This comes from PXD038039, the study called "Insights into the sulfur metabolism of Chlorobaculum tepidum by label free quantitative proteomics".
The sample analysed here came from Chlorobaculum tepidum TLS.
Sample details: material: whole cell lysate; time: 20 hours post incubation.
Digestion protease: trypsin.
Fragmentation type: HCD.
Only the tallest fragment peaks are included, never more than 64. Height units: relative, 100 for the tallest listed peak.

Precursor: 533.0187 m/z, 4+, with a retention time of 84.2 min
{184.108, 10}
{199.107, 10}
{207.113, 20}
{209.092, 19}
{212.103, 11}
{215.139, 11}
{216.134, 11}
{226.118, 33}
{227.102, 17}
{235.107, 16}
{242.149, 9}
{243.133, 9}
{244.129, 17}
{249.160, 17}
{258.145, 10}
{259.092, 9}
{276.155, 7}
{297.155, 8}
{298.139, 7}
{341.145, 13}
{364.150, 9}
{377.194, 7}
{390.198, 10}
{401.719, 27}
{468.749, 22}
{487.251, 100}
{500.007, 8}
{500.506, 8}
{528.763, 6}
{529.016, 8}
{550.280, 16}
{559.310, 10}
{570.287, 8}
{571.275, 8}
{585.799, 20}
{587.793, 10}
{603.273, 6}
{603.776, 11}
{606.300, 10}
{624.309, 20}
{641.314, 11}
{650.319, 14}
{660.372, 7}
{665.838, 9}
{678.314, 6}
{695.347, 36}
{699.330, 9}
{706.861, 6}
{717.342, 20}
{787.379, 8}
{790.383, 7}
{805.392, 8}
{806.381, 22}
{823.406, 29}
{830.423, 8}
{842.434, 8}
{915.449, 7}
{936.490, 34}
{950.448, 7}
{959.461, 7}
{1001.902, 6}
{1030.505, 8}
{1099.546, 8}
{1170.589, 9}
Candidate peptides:
- DKSKEEIEAYLQAHPNEK 99%
Formula: C92H145N25O33; Precursor error: +1.0 ppm; Backbone bonds with an ion: 12 of 17; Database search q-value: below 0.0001; Neutral mass: 2128.046 Da
Fragment assignments:
mz,ion
184.11,int(PN-CO)
207.11,int(AY-CO)
212.10,int(PN)
215.14,int(EI-CO)
216.13,a2
226.12,b2-H2O
227.10,b2-NH3
235.11,int(AY)
242.15,int(LQ)
243.13,int(EI)
244.13,b2
258.15,y2-H2O
259.09,int(EE)
276.16,y2
341.15,int(PNE)
364.15,int(EAY)
390.20,y3
468.75,y8^2
487.25,y4
528.76,parent-NH3^4
529.02,parent-NH3^4 isotope
550.28,y9^2
570.29,b5-H2O
571.28,b5-NH3
585.80,y10^2
606.30,y5-H2O
624.31,y5
641.31,y11-H2O^2
650.32,y11^2
678.31,y6-NH3
695.35,y6
699.33,b6-H2O
706.86,y12^2
717.34,b6
805.39,y7-H2O
806.38,y7-NH3
823.41,y7
830.42,b7
936.49,y8
959.46,b8
1030.51,b9
1099.55,y9
1170.59,y10